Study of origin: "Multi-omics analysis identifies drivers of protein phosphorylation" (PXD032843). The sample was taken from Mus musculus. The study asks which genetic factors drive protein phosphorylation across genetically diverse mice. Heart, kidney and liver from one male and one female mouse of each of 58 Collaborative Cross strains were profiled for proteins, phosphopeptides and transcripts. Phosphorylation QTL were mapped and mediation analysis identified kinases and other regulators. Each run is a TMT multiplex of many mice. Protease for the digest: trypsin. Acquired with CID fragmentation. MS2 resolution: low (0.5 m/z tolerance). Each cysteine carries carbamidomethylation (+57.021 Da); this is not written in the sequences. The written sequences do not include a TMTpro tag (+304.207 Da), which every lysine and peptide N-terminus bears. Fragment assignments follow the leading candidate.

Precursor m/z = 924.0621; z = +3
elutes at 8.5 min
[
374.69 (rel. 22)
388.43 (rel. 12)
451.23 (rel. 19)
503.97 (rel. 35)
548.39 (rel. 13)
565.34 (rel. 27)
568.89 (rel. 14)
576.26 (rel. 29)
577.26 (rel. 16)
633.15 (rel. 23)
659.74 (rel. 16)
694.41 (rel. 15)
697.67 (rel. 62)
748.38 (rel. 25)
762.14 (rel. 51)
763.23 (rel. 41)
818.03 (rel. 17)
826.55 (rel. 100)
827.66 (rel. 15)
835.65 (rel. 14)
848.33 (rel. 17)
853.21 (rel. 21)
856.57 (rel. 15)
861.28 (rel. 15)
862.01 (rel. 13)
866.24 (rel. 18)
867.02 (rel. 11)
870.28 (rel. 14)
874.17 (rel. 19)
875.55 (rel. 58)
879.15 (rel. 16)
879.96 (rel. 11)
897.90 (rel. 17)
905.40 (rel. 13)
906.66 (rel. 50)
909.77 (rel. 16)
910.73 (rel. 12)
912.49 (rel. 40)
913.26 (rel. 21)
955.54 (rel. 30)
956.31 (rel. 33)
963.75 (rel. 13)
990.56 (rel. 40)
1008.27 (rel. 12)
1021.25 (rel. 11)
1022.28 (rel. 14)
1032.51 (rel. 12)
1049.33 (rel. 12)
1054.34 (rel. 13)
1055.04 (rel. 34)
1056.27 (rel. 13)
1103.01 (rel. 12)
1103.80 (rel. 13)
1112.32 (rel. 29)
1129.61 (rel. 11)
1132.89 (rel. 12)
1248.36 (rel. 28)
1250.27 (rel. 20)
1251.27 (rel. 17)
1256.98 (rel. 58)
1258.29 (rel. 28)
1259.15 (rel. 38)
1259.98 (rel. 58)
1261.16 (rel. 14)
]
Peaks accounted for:
| m/z | ion |
|---|---|
| 451.23 | y1+ +K |
| 565.34 | y2+ +N |
| 694.41 | y3+ +E |
| 861.28 | y4+ +S(+79.97) |
| 990.56 | y5+ +E |
| 1248.36 | y7+ +EE |
| 576.26 | b2+ +RD |
| 748.38 | b4+ +GD |
| 374.69 | b4++ |
| 503.97 | b6++ +EE |
| 697.67 | b9++ +EEE |
| 762.14 | b10++ +E |
| 826.55 | b11++ +E |
| 955.54 | b13++ +EE |
| 1103.80 | b15++ +S(+79.97)E |
| 1054.34 | b15-H3PO4++ |
| 548.39 | a2+ or y2-NH3+ |
| 633.15 | b3+ or b8++ |
Best candidate: RDGDEEEEEEEEES(+79.97)ENK (0.99)
Theoretical neutral mass: 2769.1635 Da
Error: +0.4 ppm
Bond coverage: 11 of 16
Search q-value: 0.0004
Taxon: Mus musculus
Measured neutral mass: 2769.164 Da